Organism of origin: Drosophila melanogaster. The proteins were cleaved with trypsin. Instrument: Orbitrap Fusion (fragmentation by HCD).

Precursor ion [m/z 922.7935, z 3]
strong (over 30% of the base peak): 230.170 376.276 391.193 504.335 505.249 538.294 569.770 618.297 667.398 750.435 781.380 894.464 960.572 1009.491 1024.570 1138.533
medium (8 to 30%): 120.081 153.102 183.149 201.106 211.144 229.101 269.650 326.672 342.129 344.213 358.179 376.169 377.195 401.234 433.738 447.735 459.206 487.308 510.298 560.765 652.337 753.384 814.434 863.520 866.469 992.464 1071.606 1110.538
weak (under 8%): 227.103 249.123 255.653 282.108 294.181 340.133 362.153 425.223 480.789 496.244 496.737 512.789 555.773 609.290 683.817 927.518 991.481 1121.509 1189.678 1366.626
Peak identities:
120.081,F immonium
183.149,int PL-CO
201.106,int PM-CO
211.144,int PL
227.103,int EP
229.101,int PM
230.170,tag ion
249.123,int FT
269.650,b3²⁺
326.672,b4²⁺
342.129,int DEP
344.213,b1
358.179,int PLM(+15.99)
376.169,int PMF
376.276,y1
391.193,b5²⁺
401.234,b2
447.735,b6²⁺
480.789,y6-CH4SO²⁺
487.308,y2-NH3
496.244,b7-H2O²⁺
496.737,b7-NH3²⁺
504.335,y2
505.249,b7²⁺
510.298,a3
512.789,y6²⁺
538.294,b3
560.765,b8-H2O²⁺
569.770,b8²⁺
609.290,b9-H2O²⁺
618.297,b9²⁺
652.337,b4
667.398,y3
683.817,b10²⁺
750.435,y4-CH4SO
753.384,a5
781.380,b5
814.434,y4
863.520,y5-CH4SO
866.469,a6
894.464,b6
927.518,y5
960.572,y6-CH4SO
991.481,b7-H2O
992.464,b7-NH3
1009.491,b7
1024.570,y6
1110.538,a8
1121.509,b8-NH3
1138.533,b8
1189.678,y8-CH4SO
1366.626,b10
Sequence: (+229.16)-NGHNEIDEPMFTQPLM(+15.99)YQK(+229.16)
Match confidence: confident, 99%
Lower-ranked matches: none close
Modified residues: a TMT 6/10/11-plex tag on the N-terminus, oxidation on M16 and a TMT 6/10/11-plex tag on K19 | Molecular formula: C116[13C]8H190N28[15N]2O37S2 | Calculated monoisotopic mass: 2765.3559 Da | Precursor mass error: +1.0 ppm | Backbone bonds with an ion: 16 of 18 | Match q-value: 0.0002 | Protein: 2-oxoglutarate dehydrogenase, mitochondrial (Ogdh1, A8JNU6) | Protein's organism: Drosophila melanogaster | Residues whose order the peaks leave open: F11-Q13